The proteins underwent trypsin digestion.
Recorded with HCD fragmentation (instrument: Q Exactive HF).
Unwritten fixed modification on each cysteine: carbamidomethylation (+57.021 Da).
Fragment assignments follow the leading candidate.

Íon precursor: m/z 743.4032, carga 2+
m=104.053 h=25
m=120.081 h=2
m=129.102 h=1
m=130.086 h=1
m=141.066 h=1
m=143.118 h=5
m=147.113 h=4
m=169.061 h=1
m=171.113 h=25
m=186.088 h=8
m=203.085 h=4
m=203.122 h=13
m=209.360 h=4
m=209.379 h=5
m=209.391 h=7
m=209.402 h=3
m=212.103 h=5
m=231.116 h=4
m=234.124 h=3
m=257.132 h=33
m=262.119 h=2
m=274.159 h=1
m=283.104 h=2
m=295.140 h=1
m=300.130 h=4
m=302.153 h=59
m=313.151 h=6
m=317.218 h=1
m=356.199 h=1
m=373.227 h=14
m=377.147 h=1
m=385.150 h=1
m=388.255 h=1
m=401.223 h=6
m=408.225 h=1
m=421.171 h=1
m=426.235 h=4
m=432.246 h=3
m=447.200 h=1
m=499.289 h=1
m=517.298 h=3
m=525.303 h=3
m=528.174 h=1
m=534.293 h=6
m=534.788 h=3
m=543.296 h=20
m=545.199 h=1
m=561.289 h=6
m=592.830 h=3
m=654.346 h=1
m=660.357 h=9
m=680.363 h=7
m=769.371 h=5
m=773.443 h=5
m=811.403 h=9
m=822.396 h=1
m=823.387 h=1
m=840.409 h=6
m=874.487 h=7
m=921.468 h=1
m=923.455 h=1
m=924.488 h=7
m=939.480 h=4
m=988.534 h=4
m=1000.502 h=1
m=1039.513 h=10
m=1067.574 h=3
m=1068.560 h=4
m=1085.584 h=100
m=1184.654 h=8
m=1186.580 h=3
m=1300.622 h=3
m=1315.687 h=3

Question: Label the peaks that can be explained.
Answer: Imm-M = 104.053, y1-H2O = 129.102, y1-NH3 = 130.086, a2 = 143.118, y1 = 147.113, b2 = 171.113, int(AM) = 203.085, int(MV-CO) = 203.122, int(PN) = 212.103, int(MV) = 231.116, a3 = 274.159, int(PNT-H2O) = 295.140, b3 = 302.153, int(PNT) = 313.151, y3 = 317.218, a4 = 373.227, b4 = 401.223, int(PNTI) = 426.235, y4 = 432.246, int(PNTIV) = 525.303, y10-H2O 2+ = 534.293, y10-NH3 2+ = 534.788, y10 2+ = 543.296, y5 = 561.289, y11 2+ = 592.830, int(PNTIVE) = 654.346, y6 = 660.357, y7 = 773.443, y8 = 874.487, y9 = 988.534, y10-H2O = 1067.574, y10-NH3 = 1068.560, y10 = 1085.584, y11 = 1184.654, y12 = 1315.687

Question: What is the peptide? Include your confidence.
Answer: {"VAMVPNTIVEDAVK": "almost certain"}
Further peaks fit a co-eluting peptide: ANNFDLMYEQIK (2+), giving b2 = 186.088, b3 = 300.130, y3 = 388.255, b4 = 447.200, y4 = 517.298, y5 = 680.363, y6 = 811.403, y7 = 924.488, y8 = 1039.513, y9 = 1186.580, y10 = 1300.622